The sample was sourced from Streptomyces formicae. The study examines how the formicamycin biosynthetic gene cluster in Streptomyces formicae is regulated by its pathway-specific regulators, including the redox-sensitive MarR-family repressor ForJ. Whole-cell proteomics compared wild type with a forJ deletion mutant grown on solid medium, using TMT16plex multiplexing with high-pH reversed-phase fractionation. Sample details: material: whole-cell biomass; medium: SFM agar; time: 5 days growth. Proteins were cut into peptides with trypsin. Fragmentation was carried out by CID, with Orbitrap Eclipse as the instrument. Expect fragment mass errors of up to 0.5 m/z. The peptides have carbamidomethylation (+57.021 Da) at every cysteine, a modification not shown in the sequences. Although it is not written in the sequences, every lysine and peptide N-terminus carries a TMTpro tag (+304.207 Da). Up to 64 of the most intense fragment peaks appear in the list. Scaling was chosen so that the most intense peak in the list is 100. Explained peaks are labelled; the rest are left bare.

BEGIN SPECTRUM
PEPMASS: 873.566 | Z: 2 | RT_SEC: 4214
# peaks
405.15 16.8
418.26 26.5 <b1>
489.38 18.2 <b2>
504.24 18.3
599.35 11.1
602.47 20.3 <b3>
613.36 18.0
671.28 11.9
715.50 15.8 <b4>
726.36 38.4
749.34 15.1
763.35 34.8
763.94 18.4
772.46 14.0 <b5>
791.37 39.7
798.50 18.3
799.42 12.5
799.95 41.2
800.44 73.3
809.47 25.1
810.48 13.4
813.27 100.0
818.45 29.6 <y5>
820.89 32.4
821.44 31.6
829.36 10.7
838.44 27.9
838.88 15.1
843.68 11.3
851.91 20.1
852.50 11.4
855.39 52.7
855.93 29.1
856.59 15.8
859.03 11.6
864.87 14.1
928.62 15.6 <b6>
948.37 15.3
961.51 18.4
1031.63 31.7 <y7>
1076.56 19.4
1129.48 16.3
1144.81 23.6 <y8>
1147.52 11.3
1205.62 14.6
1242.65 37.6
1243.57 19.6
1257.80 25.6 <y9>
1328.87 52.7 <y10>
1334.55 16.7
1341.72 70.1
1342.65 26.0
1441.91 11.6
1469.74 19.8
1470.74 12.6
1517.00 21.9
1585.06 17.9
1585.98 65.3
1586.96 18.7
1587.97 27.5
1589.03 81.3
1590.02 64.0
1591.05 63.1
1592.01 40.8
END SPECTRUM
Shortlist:
1. IALIGRPNVGK	fairly high
Chemical formula: C67[13C]14H142N18[15N]4O19
Monoisotopic mass: 1745.1173 Da
Matched intensity: 15%